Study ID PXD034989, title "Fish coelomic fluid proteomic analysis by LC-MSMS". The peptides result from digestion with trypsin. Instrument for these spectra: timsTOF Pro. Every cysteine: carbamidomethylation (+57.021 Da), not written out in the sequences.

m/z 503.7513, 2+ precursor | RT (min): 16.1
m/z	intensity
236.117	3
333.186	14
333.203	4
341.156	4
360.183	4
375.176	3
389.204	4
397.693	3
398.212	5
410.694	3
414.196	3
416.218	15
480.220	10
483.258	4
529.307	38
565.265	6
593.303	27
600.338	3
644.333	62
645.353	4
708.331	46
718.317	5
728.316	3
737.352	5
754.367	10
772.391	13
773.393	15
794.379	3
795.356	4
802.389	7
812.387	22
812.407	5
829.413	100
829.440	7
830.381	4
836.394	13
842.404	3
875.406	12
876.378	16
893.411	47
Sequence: LGQDLM(+15.99)SAR [0.99]
PTMs: oxidation on M6; Precursor mass error: -3.3 ppm; Cleavages seen: 6 of 8; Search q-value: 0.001; Observed mass: 1005.488 Da
Annotated peaks:
  333.186 y3
  414.196 b4
  480.220 y4
  529.307 y5-CH4SO
  593.303 y5
  644.333 y6-CH4SO
  708.331 y6
  772.391 y7-CH4SO
  829.413 y8-CH4SO
  836.394 y7
  875.406 y8-H2O
  876.378 y8-NH3
  893.411 y8